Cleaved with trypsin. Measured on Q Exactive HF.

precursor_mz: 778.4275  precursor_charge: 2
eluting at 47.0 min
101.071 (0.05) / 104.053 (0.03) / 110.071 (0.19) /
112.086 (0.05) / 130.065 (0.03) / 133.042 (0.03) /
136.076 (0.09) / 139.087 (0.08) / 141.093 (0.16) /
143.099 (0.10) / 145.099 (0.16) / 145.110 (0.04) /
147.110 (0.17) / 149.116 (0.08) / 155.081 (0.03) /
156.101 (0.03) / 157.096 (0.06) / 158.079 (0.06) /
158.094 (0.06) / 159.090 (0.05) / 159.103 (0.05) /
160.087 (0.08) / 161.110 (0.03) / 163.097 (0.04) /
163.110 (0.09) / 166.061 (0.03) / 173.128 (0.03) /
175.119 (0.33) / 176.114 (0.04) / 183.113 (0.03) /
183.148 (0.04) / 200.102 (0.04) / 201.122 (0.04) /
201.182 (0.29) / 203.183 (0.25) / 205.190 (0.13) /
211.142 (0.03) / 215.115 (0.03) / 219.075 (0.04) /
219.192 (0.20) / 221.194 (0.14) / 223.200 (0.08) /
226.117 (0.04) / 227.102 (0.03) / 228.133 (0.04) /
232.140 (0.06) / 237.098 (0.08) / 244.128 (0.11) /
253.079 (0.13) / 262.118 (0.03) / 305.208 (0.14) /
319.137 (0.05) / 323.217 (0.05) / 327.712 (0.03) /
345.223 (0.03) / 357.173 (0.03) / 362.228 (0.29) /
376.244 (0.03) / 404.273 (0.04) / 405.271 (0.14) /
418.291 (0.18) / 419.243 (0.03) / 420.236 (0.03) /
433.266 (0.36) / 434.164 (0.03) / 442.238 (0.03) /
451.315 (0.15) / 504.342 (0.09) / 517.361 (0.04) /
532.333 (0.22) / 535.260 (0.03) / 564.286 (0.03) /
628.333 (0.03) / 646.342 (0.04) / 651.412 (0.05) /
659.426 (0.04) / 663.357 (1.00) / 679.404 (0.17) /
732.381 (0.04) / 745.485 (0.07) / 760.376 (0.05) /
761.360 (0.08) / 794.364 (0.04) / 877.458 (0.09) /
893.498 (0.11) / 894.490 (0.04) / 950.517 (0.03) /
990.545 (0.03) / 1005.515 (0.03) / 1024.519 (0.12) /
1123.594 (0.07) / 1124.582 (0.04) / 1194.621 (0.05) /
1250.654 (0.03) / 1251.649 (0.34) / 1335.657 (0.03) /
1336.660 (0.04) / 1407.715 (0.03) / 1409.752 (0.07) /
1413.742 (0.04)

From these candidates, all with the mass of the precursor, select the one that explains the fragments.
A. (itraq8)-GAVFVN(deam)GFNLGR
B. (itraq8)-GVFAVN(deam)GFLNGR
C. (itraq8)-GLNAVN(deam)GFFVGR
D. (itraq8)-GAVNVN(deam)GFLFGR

Selected: A, (itraq8)-GAVFVN(deam)GFNLGR. For the b and y ions, the match counts are 14 for A, 9 for B, 4 for C and 8 for D.

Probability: 99%
Matched peaks: y6 = 663.36, b2 = 433.27, y1 = 175.12, b1 = 362.23, b3 = 532.33, b4 = 679.40, a2 = 405.27, y9 = 1024.52, b6 = 893.50, a3 = 504.34, y8 = 877.46, y7-NH3 = 761.36, y10 = 1123.59, y2 = 232.14, y1-NH3 = 158.09, a4 = 651.41, int GFN = 319.14, R-NH3 immonium = 112.09, y11 = 1194.62, y6-NH3 = 646.34, y3 = 345.22, y4-NH3 = 442.24, b7 = 950.52, int N(deam)GFN = 434.16, y2-NH3 = 215.12